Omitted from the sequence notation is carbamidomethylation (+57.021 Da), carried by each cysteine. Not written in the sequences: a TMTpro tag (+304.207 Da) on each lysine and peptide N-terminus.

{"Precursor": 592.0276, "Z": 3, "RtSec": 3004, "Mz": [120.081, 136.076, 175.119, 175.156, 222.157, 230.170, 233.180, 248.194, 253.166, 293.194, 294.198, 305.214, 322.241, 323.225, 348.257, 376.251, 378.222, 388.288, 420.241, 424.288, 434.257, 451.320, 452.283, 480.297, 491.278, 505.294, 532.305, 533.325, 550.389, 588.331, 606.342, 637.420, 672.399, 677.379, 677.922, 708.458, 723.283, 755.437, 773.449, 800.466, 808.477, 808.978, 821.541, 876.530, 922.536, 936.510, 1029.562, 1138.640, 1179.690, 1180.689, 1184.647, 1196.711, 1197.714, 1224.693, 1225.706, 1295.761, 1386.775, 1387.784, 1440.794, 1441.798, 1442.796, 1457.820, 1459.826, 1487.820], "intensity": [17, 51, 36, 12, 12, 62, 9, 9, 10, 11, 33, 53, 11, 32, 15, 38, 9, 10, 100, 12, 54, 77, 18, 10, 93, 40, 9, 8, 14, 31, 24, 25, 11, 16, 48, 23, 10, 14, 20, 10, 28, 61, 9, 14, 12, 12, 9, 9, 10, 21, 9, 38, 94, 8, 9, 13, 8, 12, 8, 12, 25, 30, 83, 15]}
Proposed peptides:
  DLRTYLASVK, probability 99%
Monoisotopic mass: 1773.0646 Da; Matched intensity: 30%; Backbone bonds with an ion: 7 of 9; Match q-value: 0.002; Source protein: Myc box-dependent-interacting protein 1 (Bin1, O08839); Position in protein: 64-73; Taxon: Rattus norvegicus; Residues the ladder does not order: R3-Y5
What each peak is:
451.320,y1
550.389,y2
637.420,y3
708.458,y4
821.541,y5
677.922,y9^2
452.283,y9^3
420.241,b1
533.325,b2
1224.693,b8
672.399,b3-17
773.449,b4-17
936.510,b5-17
136.076,immonium Y
305.214,cleaved tag
1225.706,b8 isotope

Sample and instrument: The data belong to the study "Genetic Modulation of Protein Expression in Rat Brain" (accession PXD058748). Source organism: Rattus norvegicus. Proteins were proteolysed with trypsin. Acquired on Orbitrap Fusion with HCD.